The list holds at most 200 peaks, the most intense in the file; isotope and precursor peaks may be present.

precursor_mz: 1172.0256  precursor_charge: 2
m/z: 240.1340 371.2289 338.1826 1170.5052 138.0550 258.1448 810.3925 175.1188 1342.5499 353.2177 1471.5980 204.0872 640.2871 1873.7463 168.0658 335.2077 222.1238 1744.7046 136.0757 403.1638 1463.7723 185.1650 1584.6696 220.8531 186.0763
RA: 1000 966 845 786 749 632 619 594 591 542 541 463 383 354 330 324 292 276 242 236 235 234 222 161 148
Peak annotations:
| m/z | ion |
|---|---|
| 175.1188 | y1 |
| 338.1826 | y2 |
| 640.2871 | y5 |
| 810.3925 | y7 |
| 1342.5499 | y12 |
| 1471.5980 | y13 |
| 1584.6696 | y14 |
| 1744.7046 | y15 |
| 1873.7463 | y16 |
| 258.1448 | b2 |
| 371.2289 | b3 |
| 240.1340 | b2-18 |
| 353.2177 | b3-18 |
| 403.1638 | internal EC(+57.02)L |
| 136.0757 | imm(Y) |
Best hit: EKLVEC(+57.02)LEGN(+0.98)C(+57.02)AEGLGMNYR (80%)

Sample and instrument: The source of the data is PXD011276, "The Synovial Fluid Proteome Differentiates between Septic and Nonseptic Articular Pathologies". Sample origin: Equus caballus. The sample: material: synovial fluid; health: osteochondrosis; extract: ProteoMiner low-abundance protein enrichment, on-bead tryptic digest. Proteins were digested with trypsin. The peptides were measured on Q Exactive.